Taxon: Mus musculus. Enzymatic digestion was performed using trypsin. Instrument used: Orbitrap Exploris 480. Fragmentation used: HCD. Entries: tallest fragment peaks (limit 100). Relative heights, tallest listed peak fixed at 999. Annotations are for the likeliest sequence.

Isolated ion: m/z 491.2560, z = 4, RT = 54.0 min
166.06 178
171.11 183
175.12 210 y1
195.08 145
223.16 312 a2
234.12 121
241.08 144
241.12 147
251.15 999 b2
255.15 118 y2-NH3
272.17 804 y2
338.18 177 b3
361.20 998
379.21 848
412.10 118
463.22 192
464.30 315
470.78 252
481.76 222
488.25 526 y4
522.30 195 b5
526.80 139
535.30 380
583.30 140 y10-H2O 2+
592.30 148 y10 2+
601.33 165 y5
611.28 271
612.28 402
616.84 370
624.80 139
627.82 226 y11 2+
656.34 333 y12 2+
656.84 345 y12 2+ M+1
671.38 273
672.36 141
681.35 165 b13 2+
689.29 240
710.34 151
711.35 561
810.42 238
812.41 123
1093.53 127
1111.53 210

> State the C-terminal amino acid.
Arginine (R).

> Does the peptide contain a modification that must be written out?
Nope.

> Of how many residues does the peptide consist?
Residues: 18.

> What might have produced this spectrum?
{"IHSLAEGAERPAEISEPR": 0.99}